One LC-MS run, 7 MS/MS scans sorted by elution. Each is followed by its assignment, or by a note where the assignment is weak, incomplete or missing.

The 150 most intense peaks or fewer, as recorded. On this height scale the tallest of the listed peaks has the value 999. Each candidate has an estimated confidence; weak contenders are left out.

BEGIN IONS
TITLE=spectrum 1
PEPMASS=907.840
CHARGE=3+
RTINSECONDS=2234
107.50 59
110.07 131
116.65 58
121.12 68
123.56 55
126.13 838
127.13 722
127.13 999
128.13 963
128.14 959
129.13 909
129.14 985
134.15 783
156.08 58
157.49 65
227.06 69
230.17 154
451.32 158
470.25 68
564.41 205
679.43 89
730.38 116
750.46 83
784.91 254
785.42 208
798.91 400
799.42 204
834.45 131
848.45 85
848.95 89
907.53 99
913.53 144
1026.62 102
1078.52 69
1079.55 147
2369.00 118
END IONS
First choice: (tmtpro)-DK(tmtpro)FNEC(cam)GHVLYADIK(tmtpro) (firm)
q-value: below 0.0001 | From protein: Heterogeneous nuclear ribonucleoprotein M (Hnrnpm, Q9D0E1) | Precursor neutral mass: 2720.498 Da
Assigned peaks: 127.13: reporter; 129.14: reporter; 128.13: reporter; 128.14: reporter; 129.13: reporter; 126.13: reporter; 134.15: reporter; 127.13: reporter; 798.91: b8²⁺; 564.41: y2; 799.42: b8²⁺ 13C; 451.32: y1; 1079.55: b13²⁺; 913.53: y5; 110.07: H immonium; 730.38: b7²⁺; 1026.62: y6; 848.95: b9²⁺ 13C; 679.43: y3; 848.45: b9²⁺; 750.46: y4

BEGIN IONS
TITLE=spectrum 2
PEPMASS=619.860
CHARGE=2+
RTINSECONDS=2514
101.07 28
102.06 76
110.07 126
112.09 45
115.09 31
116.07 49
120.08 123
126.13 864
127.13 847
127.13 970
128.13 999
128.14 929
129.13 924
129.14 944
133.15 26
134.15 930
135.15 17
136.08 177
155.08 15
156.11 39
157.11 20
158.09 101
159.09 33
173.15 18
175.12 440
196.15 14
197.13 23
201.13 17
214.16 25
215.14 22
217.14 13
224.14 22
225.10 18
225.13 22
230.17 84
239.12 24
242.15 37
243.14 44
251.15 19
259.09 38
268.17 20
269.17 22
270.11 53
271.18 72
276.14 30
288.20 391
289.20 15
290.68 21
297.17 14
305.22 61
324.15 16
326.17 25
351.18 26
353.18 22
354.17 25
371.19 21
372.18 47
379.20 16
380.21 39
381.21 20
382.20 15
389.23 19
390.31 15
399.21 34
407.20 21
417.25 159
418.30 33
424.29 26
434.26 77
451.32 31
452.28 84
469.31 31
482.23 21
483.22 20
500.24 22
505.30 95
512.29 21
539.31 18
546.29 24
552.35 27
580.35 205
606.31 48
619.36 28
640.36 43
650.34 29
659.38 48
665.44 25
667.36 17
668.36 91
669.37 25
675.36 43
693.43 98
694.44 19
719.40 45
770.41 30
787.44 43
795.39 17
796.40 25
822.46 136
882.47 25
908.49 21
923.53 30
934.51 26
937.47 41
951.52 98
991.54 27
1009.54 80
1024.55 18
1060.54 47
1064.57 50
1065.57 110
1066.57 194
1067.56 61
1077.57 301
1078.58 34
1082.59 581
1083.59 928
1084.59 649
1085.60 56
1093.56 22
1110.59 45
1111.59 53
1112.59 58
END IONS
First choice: (tmtpro)-FQLEELR (firm)
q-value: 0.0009 | From protein: Ataxin-2-like protein (Atxn2l, Q7TQH0) | Precursor neutral mass: 1237.705 Da
Assigned peaks: 128.13: reporter; 127.13: reporter; 129.14: reporter; 134.15: reporter; 128.14: reporter; 129.13: reporter; 126.13: reporter; 127.13: reporter; 175.12: y1; 288.20: y2; 580.35: b2; 417.25: y3; 822.46: b4; 120.08: F immonium; 158.09: y1-NH3; 951.52: b5; 693.43: b3; 452.28: b1; 102.06: E immonium; 271.18: y2-NH3; 305.22: intact tag; 659.38: y5; 372.18: int. LEE; 112.09: R-NH3 immonium; 787.44: y6; 770.41: y6-NH3; 101.07: Q immonium; 552.35: a2; 133.15: reporter; 424.29: a1; 354.17: int. LEE-H2O; 665.44: a3; 546.29: y4; 500.24: int. QLEE; 353.18: int. QLE-H2O; 371.19: int. QLE; 157.11: y1-H2O; 135.15: reporter; 289.20: y2 13C

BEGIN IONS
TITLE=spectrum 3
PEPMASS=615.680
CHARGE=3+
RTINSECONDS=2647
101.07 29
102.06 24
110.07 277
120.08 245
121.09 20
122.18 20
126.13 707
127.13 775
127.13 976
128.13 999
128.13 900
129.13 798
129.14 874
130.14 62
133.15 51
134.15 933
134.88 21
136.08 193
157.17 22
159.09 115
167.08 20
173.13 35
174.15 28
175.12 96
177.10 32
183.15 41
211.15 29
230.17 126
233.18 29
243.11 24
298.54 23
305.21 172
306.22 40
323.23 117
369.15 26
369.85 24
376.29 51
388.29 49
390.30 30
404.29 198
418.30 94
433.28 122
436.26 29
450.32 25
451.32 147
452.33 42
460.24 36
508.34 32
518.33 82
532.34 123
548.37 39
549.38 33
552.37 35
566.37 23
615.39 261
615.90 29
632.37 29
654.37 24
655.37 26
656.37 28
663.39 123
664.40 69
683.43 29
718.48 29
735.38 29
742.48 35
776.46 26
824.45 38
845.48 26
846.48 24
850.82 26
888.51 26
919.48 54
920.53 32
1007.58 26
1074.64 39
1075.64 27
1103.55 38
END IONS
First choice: (tmtpro)-QVPLPSPSSMSAALR (good)
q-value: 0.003 | From protein: Double C2-like domain-containing protein alpha (Doc2a, Q7TNF0) | Precursor neutral mass: 1844.018 Da
Assigned peaks: 128.13: reporter; 127.13: reporter; 134.15: reporter; 128.13: reporter; 129.14: reporter; 129.13: reporter; 127.13: reporter; 126.13: reporter; 305.21: intact tag; 532.34: b2; 433.28: b1; 175.12: y1; 130.14: reporter; 919.48: y9; 133.15: reporter; 306.22: intact tag 13C; 1103.55: y11; 460.24: y9²⁺; 742.48: b4; 101.07: Q immonium; 735.38: y7

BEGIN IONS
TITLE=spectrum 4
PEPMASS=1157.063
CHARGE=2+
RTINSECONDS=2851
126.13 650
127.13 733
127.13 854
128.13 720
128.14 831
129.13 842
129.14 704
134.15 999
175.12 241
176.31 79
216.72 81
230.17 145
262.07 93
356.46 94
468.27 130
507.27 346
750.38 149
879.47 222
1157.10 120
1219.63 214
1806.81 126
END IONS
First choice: (tmtpro)-SDWGQSEGPWPYTTLER (good)
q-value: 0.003 | Precursor neutral mass: 2312.111 Da
Assigned peaks: 134.15: reporter; 127.13: reporter; 129.13: reporter; 128.14: reporter; 127.13: reporter; 128.13: reporter; 129.14: reporter; 126.13: reporter; 507.27: b2; 175.12: y1; 879.47: y7; 1219.63: y10; 750.38: b4; 1806.81: y15

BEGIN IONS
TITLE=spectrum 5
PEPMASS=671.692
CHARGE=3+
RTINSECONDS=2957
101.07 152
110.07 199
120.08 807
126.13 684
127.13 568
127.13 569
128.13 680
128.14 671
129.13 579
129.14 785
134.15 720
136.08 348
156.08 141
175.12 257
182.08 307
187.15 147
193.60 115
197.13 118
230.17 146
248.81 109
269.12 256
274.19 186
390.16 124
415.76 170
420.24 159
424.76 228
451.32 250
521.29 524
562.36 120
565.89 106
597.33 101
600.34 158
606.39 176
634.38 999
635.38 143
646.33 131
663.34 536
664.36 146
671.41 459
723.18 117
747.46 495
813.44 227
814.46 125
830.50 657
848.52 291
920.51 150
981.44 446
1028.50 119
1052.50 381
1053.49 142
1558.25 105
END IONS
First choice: (tmtpro)-DTLLTLAGC(cam)TPYEVR (good)
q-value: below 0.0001 | From protein: Probable E3 ubiquitin-protein ligase IRF2BPL (Irf2bpl, Q8K3X4) | Precursor neutral mass: 2012.054 Da
Assigned peaks: 634.38: b3; 129.14: reporter; 134.15: reporter; 126.13: reporter; 128.13: reporter; 128.14: reporter; 830.50: b5-H2O; 129.13: reporter; 127.13: reporter; 127.13: reporter; 663.34: y5; 521.29: b2; 747.46: b4; 981.44: y8; 1052.50: y9; 136.08: Y immonium; 848.52: b5; 175.12: y1; 274.19: y2; 420.24: b1; 635.38: b3 13C; 646.33: y5-NH3; 390.16: int. PYE

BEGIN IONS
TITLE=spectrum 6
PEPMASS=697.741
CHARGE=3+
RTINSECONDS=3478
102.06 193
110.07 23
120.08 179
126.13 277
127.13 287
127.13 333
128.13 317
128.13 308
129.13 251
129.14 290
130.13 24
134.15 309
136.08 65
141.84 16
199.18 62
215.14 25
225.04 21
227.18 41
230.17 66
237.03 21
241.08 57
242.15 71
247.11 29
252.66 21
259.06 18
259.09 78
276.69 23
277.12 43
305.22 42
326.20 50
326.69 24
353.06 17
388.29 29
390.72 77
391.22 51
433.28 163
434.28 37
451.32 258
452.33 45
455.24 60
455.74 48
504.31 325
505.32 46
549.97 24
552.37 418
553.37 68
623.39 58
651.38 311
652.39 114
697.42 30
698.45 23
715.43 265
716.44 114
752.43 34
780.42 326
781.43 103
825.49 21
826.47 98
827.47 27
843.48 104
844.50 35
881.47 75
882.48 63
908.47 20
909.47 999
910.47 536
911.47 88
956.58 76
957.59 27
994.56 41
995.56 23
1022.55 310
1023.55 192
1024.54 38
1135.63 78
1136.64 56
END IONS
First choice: (tmtpro)-QAFEEIILQYTK(tmtpro) (firm)
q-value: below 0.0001 | From protein: Autophagy-related protein 16-1 (Atg16l1, Q8C0J2) | Precursor neutral mass: 2090.201 Da
Assigned peaks: 909.47: b5; 910.47: b5 13C; 552.37: y2; 127.13: reporter; 780.42: b4; 504.31: b2; 128.13: reporter; 651.38: b3; 1022.55: b6; 134.15: reporter; 128.13: reporter; 129.14: reporter; 127.13: reporter; 126.13: reporter; 715.43: y3; 451.32: y1; 129.13: reporter; 102.06: E immonium; 1023.55: b6 13C; 120.08: F immonium; 433.28: b1; 652.39: b3 13C; 716.44: y3 13C; 781.43: b4 13C; 826.47: y4-NH3; 911.47: b5 13C2; 1135.63: b7; 259.09: int. EE; 956.58: y5; 881.47: a5; 242.15: int. LQ; 553.37: y2 13C; 136.08: Y immonium; 882.48: a5 13C; 199.18: int. II-CO; 623.39: a3; 241.08: int. EE-H2O; 1136.64: b7 13C; 505.32: b2 13C; 452.33: y1 13C; 277.12: int. FE; 305.22: intact tag; 994.56: a6; 227.18: int. II; 1024.54: b6 13C2; 434.28: b1 13C; 752.43: a4; 697.42: y3-H2O; 827.47: y4-NH3 13C; 957.59: y5 13C; 130.13: reporter; 995.56: a6 13C; 276.69: y2²⁺; 825.49: y4-H2O

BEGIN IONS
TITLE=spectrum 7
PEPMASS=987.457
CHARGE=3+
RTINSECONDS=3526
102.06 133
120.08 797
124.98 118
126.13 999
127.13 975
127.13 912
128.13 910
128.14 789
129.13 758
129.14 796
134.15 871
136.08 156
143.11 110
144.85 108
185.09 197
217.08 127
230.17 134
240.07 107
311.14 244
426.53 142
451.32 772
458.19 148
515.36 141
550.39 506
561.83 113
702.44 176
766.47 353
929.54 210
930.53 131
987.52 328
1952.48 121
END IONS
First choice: (ac)-AASGESGASGGGGSTEEAFMTFYSEVK(tmtpro) (tentative)
Precursor neutral mass: 2959.349 Da
Assigned peaks: 126.13: reporter; 127.13: reporter; 127.13: reporter; 128.13: reporter; 134.15: reporter; 120.08: F immonium; 129.14: reporter; 128.14: reporter; 451.32: y1; 129.13: reporter; 550.39: y2; 766.47: y4; 311.14: b4-H2O; 929.54: y5; 185.09: b2; 136.08: Y immonium; 458.19: b5; 102.06: E immonium; 217.08: int. ES

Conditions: The sample was prepared from Mus musculus. The sample: material: medial prefrontal cortex. Protease used: trypsin. These spectra were measured on Orbitrap Fusion Lumos.